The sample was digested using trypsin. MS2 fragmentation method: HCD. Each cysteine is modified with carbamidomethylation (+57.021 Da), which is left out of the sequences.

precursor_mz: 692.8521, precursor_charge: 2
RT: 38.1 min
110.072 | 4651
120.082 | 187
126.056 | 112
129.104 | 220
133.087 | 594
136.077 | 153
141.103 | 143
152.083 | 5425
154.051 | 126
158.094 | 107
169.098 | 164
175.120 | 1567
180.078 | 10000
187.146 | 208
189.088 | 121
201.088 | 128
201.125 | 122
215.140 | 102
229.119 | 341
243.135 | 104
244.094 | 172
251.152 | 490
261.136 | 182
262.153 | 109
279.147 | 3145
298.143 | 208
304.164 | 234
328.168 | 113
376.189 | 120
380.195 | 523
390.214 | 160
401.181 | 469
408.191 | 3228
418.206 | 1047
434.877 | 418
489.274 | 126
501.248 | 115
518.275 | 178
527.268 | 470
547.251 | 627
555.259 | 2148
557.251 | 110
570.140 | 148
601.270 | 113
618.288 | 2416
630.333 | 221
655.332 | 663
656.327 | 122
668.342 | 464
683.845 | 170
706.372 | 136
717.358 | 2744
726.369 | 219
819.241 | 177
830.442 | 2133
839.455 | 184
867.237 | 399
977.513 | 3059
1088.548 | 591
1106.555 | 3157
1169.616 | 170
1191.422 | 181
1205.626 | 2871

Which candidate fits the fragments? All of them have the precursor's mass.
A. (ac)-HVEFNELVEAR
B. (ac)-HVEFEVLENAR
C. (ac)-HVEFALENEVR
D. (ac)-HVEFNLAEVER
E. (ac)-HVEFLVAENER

The answer is E.

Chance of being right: 99%
Peak labels:
m/z 175.120: y1 +R
m/z 304.164: y2 +E
m/z 418.206: y3 +N
m/z 547.251: y4 +E
m/z 618.288: y5 +A
m/z 717.358: y6 +V
m/z 830.442: y7 +L
m/z 977.513: y8 +F
m/z 1106.555: y9 +E
m/z 1205.626: y10 +V
m/z 180.078: b1 +(ac)-H
m/z 279.147: b2 +V
m/z 408.191: b3 +E
m/z 555.259: b4 +F
m/z 668.342: b5 +L
m/z 158.094: y1-NH3
m/z 401.181: y3-NH3
m/z 1088.548: y9-H2O
m/z 261.136: b2-H2O
m/z 152.083: a1
m/z 251.152: a2
m/z 380.195: a3
m/z 527.268: a4
m/z 683.845: prec-H2O++
m/z 201.088: int(AE)
m/z 201.125: int(VE-CO)
m/z 229.119: int(VE)
m/z 244.094: int(EN)
m/z 376.189: int(VEF)
m/z 489.274: int(VEFL)
m/z 110.072: Imm-H
m/z 120.082: Imm-F